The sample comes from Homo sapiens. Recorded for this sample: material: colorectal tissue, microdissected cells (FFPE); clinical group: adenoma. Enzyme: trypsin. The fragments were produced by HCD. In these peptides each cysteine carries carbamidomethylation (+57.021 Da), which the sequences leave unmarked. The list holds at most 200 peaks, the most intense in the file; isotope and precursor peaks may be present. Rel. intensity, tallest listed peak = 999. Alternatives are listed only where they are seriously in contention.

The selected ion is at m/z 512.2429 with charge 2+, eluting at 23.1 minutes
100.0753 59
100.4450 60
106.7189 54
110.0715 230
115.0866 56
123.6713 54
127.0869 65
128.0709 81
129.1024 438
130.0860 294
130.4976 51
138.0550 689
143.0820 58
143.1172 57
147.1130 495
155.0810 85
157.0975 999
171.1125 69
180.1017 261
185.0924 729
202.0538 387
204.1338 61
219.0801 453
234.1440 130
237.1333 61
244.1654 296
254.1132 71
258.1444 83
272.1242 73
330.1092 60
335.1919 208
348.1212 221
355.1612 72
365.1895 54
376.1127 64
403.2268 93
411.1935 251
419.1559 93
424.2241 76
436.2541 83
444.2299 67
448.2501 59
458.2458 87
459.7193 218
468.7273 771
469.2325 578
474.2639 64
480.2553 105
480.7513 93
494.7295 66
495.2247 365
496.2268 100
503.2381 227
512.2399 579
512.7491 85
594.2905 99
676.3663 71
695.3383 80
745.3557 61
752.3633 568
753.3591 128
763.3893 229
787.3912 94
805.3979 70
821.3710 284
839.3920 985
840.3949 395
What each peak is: 129.1024 is y1-H2O; 130.0860 is y1-NH3; 147.1130 is y1; 157.0975 is a2; 185.0924 is b2; 234.1440 is y2; 254.1132 is b3-H2O; 258.1444 is internal-GTV; 272.1242 is b3; 335.1919 is y3; 411.1935 is y8-H2O++; 459.7193 is y9-H2O++; 468.7273 is y9++; 469.2325 is y9++ isotope; 495.2247 is y4; 496.2268 is y4 isotope; 503.2381 is precursor-H2O++; 512.2399 is precursor++; 594.2905 is y5; 695.3383 is y6; 752.3633 is y7; 839.3920 is y8; 840.3949 is y8 isotope
Ranking:
#1 SPSGTVCTSK | secure, 99%
Modifications: only the fixed ones
Formula: C40H70N12O17S
Theoretical neutral mass: 1022.4703 Da
Precursor mass error: +1.0 ppm
Share of listed intensity explained: 61%
Backbone bonds with an ion: 9 of 9
Protein's organism: Homo sapiens
Neutral mass: 1022.471 Da
Order taken from the database: none